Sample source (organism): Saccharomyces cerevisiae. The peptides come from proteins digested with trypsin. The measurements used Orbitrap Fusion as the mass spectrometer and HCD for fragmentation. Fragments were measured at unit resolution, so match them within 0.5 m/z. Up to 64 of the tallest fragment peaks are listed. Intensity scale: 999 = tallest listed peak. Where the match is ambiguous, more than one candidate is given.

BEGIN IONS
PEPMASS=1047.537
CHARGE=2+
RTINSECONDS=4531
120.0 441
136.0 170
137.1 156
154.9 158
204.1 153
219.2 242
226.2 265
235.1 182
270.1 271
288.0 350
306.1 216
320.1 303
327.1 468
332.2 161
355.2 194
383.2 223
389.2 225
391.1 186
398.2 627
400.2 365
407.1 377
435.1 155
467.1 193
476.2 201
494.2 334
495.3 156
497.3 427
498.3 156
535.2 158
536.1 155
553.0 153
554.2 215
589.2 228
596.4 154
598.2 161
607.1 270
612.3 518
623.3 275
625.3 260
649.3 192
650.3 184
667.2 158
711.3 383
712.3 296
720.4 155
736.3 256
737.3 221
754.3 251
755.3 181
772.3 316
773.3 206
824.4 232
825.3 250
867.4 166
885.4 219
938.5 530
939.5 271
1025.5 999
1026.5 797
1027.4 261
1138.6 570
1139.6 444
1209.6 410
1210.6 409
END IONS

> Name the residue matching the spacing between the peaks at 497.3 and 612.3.
The spacing comes out at 115.0. That corresponds to aspartate (D), residue mass 115.0.

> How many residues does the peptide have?
The peptide has 20 residues.

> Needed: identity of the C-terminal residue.
Lysine, symbol K.

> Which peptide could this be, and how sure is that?
MSSFGDFIALSNIVDVATAK[Label:13C(6)15N(2)] - 0.99

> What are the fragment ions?
120.0 is immonium F, 219.2 is b2, 226.2 is y2, 288.0 is b3-H2O, 306.1 is b3, 327.1 is y3, 398.2 is y4, 435.1 is b4-H2O, 497.3 is y5, 498.3 is y5 13C, 607.1 is b6-H2O, 612.3 is y6, 625.3 is b6, 711.3 is y7, 754.3 is b7-H2O, 772.3 is b7, 824.4 is y8, 867.4 is b8-H2O, 885.4 is b8, 938.5 is y9, 939.5 is y9 13C, 1025.5 is y10, 1026.5 is y10 13C, 1138.6 is y11, 1139.6 is y11 13C, 1209.6 is y12